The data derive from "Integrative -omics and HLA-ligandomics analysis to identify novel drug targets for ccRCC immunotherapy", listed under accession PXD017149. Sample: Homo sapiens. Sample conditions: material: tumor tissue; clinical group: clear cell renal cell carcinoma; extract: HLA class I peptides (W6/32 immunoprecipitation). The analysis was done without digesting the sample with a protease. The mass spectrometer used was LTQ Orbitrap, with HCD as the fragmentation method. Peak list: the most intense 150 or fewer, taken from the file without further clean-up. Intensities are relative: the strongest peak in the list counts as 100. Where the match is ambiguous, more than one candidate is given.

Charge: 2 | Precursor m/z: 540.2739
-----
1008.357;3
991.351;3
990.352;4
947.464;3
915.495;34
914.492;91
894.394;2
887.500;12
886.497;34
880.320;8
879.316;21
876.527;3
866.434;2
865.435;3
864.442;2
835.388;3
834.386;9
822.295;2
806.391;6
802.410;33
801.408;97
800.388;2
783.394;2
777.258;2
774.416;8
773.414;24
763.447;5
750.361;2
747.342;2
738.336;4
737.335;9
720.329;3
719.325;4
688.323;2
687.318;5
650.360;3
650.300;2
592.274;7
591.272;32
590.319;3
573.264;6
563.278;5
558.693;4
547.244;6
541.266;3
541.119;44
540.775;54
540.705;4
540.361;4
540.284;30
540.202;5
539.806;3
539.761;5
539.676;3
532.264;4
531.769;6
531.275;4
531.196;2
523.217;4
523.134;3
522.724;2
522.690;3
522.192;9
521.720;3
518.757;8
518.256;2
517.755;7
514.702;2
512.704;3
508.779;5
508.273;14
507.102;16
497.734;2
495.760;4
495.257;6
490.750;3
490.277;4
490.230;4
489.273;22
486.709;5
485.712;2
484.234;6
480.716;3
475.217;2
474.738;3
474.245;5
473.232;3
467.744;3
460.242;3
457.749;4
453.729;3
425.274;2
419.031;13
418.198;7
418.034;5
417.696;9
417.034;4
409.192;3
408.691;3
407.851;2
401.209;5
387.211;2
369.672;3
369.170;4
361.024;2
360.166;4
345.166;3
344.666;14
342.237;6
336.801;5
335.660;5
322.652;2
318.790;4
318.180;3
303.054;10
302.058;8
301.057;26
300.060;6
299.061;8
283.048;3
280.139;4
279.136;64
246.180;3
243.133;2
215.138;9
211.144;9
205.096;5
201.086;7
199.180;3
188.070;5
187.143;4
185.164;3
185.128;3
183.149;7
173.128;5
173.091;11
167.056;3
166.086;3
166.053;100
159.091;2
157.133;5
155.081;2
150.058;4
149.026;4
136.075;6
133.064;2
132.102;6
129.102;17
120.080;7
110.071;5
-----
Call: MRMATPLLM[Oxidation]
Confidence in the match: 99%
Modifications: oxidation on M9
Error: -0.4 ppm
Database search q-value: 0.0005
From protein: HLA class II histocompatibility antigen gamma chain (CD74, P04233)
Precursor neutral mass: 1078.533 Da
Stretches of unproven order: M1-A4
Fragment matches: internal AT-H2O = 155.08, y1 = 166.05, y1 M+1 = 167.06, internal AT = 173.09, internal PL-CO = 183.15, internal PL = 211.14, y2-CH4SO = 215.14, y2 = 279.14, y2 M+1 = 280.14, b6-H2O(2+) = 335.66, b6(2+) = 344.67, b6(2+) M+1 = 345.17, b7(2+) = 401.21, y4-CH4SO = 425.27, b8(2+) = 457.75, y4 = 489.27, b4 = 490.23, y4 M+1 = 490.28, precursor-CH4SO(2+) = 508.27, precursor-CH4SO(2+) M+1 = 508.78, a5 = 563.28, b5-H2O = 573.26, y5 = 590.32, b5 = 591.27, b5 M+1 = 592.27, a7 = 773.41, a7 M+1 = 774.42, b7-H2O = 783.39, b7 = 801.41, b7 M+1 = 802.41, a8 = 886.50, a8 M+1 = 887.50, b8 = 914.49, b8 M+1 = 915.50